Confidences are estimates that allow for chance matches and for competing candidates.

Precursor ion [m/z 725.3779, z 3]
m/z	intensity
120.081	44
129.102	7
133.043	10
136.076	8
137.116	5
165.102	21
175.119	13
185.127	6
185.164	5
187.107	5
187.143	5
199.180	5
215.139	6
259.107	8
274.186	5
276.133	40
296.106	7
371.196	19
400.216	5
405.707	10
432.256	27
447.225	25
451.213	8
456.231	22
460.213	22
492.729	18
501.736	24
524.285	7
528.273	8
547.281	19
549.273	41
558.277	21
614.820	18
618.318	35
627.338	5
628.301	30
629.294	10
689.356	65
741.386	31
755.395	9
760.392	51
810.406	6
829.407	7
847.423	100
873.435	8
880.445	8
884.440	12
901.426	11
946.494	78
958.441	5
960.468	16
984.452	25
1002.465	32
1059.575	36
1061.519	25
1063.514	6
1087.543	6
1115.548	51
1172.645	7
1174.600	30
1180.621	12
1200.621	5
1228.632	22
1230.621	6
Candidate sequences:
  RTSDPALC(+57.02)TLIVSAAADSAVR (prob. 99%)
Molecular formula: C90H156N28O32S
Calculated monoisotopic mass: 2173.1161 Da
Precursor error: -2.0 ppm
Share of listed intensity explained: 67%
Cleavages seen: 15 of 20
From protein: Elongator complex protein 2 (ELP2, Q6IA86)
Taxon: Homo sapiens
Observed mass: 2173.112 Da
Residues the ladder does not order: R1-D4, P5-A6, S18-A19
Annotation:
133.04: Imm-C(cam)
175.12: y1+
185.13: internal AL
187.11: internal VS
187.14: internal TL-CO
215.14: internal TL
274.19: y2+
371.20: b7++
432.26: y4+
451.21: b8++
460.21: b4+
492.73: b9-H2O++
501.74: b9++
547.28: y5+
549.27: b10-H2O++
558.28: b10++
614.82: b11++
618.32: y6+
628.30: b6+
689.36: y7+
741.39: b7+
760.39: y8+
829.41: y9-H2O+
847.42: y9+
946.49: y10+
984.45: b9-H2O+
1002.47: b9+
1059.58: y11+
1115.55: b10+
1228.63: b11+

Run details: Taxon: Homo sapiens. The sample: extract: whole proteome; method: triplex SILAC (light/medium/heavy), basic reversed-phase fractionation, Q Exactive; silac mix: light lenalidomide 1 uM, medium lenalidomide 10 uM, heavy DMSO; fraction: 11. The protease used was trypsin. Fragmentation method: HCD.